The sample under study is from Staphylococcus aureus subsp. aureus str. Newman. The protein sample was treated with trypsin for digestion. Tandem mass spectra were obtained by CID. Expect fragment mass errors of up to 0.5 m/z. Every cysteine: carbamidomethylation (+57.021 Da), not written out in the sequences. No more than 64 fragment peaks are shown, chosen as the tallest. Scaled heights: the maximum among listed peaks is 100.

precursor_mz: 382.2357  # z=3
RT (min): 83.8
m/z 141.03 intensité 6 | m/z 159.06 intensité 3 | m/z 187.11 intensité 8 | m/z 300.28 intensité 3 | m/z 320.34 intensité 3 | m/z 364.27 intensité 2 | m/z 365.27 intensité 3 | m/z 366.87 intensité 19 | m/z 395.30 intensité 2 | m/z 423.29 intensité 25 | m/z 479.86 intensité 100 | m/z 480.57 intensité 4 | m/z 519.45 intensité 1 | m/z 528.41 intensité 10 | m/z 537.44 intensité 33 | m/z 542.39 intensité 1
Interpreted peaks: {"479.86": "y8²⁺", "537.44": "y9²⁺", "423.29": "y7²⁺", "366.87": "y6²⁺", "528.41": "y9-H2O²⁺", "187.11": "b2", "159.06": "a2", "320.34": "y8³⁺", "300.28": "b3", "395.30": "b4-H2O", "519.45": "y4"}
Top candidate: ADLLNVLK(+8.01)DK(+8.01) (confident, 99%)
Chemical formula: C38[13C]12H89N9[15N]4O16
Theoretical neutral mass: 1143.6834 Da
Mass error: +1.6 ppm
Bond coverage: 5 of 9
Stretches of unproven order: N5-V6, L7-K10